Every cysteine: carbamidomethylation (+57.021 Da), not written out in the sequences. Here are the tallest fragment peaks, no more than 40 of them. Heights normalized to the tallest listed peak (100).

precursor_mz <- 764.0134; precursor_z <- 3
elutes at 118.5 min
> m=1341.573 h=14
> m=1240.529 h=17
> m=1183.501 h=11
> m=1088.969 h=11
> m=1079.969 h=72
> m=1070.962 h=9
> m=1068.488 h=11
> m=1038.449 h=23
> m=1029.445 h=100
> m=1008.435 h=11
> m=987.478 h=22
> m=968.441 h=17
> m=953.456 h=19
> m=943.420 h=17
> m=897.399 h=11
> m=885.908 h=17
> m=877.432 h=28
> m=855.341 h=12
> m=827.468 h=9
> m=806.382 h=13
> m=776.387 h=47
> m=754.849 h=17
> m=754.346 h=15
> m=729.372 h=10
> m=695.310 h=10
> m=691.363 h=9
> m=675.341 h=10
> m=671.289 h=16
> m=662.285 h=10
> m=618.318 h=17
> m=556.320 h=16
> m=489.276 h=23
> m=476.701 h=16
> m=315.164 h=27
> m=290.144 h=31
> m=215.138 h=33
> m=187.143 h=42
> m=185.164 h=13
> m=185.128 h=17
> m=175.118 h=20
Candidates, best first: {"ITGDDW(diox)DRGEHVTGTEGVSAR": "speculative, 35%"}
Neutral mass: 2289.018 Da
Labelled peaks:
175.118	y1
489.276	y5
618.318	y6
776.387	y8
877.432	y9
1038.449	y19 2+
1088.969	y20 2+
215.138	b2
885.908	y16-H2O 2+
943.420	y17-H2O 2+
1029.445	y19-H2O 2+
1079.969	y20-H2O 2+
187.143	a2
315.164	int. GVSA

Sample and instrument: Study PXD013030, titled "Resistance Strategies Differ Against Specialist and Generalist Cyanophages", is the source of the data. The peptides come from proteins digested with trypsin. Setup: Q Exactive, HCD.